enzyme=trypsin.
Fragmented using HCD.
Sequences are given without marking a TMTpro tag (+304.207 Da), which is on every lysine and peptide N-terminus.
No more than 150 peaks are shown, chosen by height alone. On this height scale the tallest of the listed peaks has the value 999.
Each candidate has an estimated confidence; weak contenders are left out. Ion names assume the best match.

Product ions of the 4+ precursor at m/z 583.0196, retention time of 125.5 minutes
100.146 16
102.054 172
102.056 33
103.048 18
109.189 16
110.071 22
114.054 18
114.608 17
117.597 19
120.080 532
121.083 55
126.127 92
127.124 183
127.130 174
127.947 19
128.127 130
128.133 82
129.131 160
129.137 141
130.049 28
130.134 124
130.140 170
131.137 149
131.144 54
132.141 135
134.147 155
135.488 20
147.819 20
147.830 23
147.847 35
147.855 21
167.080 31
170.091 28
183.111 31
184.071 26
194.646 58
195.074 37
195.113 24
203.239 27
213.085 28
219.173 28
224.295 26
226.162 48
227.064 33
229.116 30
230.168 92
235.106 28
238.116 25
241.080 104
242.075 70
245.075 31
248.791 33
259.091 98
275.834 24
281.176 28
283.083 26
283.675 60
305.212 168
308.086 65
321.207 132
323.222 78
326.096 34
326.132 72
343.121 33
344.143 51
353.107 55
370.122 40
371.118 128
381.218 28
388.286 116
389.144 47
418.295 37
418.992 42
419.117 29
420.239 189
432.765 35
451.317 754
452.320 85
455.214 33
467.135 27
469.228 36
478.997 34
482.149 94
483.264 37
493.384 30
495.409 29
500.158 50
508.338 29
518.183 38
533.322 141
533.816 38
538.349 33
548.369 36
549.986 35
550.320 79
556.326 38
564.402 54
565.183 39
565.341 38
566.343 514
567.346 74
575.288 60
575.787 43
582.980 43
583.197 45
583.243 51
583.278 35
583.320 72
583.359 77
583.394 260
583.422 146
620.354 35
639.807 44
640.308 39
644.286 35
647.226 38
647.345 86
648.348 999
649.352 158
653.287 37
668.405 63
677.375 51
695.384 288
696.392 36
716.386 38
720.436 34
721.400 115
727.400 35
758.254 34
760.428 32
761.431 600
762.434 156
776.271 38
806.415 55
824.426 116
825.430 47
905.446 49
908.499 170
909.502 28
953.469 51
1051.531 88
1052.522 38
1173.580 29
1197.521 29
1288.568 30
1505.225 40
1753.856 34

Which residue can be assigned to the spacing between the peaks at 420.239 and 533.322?
Observed 113.083, residue mass 113.084, matched to leucine or isoleucine (L/I).

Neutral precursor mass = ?
2328.049 Da, calculated as (m/z − 1.00728) × 4.

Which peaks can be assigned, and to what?
451.317 y1 +K, 226.162 y1(2+), 566.343 y2 +D, 283.675 y2(2+), 695.384 y3 +E, 824.426 y4 +E, 953.469 y5 +E, 420.239 b1 +D, 533.322 b2 +I, 648.348 b3 +D, 761.431 b4 +L, 908.499 b5 +F, 677.375 y3-18, 806.415 y4-18, 620.354 a3, 227.064 internal-DE-18, 229.116 internal-ID, 241.080 internal-EE-18, 245.075 internal-DE, 259.091 internal-EE, 102.054 imm E, 120.080 imm F, 305.212 cleaved tag, 126.127 reporter ion, 127.124 reporter ion, 127.130 reporter ion, 128.127 reporter ion, 128.133 reporter ion, 129.131 reporter ion, 129.137 reporter ion, 130.134 reporter ion, 130.140 reporter ion, 131.137 reporter ion, 131.144 reporter ion, 132.141 reporter ion, 134.147 reporter ion, 121.083 imm F+i, 452.320 y1+i, 567.346 y2+i, 649.352 b3+i, 696.392 y3+i, 762.434 b4+i, 825.430 y4+i, 909.502 b5+i

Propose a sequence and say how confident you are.
DIDLFGS(ph)DEEEEDK [almost certain, 99%]

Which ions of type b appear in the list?
b1, b2, b3, b4 and b5.

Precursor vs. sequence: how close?
The theoretical value, m/z 583.0209, yields a relative error of -2.2 ppm.